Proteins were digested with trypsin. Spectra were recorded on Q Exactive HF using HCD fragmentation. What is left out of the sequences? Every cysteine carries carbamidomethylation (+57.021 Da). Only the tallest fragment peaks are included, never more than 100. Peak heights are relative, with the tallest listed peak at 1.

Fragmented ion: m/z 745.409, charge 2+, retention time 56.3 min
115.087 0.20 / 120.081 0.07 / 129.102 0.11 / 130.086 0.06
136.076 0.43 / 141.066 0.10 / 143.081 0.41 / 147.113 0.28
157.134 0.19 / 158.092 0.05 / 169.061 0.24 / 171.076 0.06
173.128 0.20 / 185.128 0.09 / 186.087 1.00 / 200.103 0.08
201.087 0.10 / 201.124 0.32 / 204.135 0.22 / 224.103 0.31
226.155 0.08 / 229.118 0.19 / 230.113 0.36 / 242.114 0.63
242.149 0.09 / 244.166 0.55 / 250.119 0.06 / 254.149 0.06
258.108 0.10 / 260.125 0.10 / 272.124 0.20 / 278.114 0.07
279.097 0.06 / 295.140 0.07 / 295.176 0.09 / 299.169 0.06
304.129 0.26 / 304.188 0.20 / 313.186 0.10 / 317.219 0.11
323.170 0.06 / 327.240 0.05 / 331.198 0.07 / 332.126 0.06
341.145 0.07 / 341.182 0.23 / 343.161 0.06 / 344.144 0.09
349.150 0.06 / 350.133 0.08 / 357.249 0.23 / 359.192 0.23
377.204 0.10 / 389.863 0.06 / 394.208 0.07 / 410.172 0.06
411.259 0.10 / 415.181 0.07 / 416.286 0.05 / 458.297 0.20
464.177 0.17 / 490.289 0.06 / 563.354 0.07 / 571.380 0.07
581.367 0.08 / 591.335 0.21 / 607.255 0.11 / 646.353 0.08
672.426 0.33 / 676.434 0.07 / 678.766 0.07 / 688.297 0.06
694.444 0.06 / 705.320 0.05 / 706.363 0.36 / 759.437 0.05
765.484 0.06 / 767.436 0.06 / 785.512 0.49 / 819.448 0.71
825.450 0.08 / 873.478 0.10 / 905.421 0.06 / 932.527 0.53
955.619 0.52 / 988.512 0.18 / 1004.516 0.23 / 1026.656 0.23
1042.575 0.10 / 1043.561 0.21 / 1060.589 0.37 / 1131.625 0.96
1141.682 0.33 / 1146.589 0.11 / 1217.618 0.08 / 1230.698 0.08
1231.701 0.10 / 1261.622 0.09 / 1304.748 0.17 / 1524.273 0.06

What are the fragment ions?
147.113,y1 +K
377.204,y3 +TE
490.289,y4 +L
591.335,y5 +T
706.363,y6 +D
819.448,y7 +I
932.527,y8 +I
1060.589,y9 +Q
1131.625,y10 +A
1230.698,y11 +V
260.125,b3 +AST
359.192,b4 +V
129.102,y1-H2O
130.086,y1-NH3
1042.575,y9-H2O
1043.561,y9-NH3
141.066,b2-H2O
242.114,b3-H2O
341.182,b4-H2O
767.436,b8-NH3
331.198,a4
299.169,VAQ internal
313.186,AQI internal
1231.701,y11 13C

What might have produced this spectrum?
ASTVAQIIDTLTEK
Confidence in the match: high
Runners-up: none close

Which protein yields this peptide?
ATP synthase subunit alpha (atpA, P27179), residues 203 to 216.

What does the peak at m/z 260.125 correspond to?
m/z 260.125 corresponds to b3, i.e. the first 3 residues (AST), charge 1+.

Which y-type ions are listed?
y1, y3, y4, y5, y6, y7, y8, y9, y10 and y11.

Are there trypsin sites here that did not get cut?
The peptide contains none.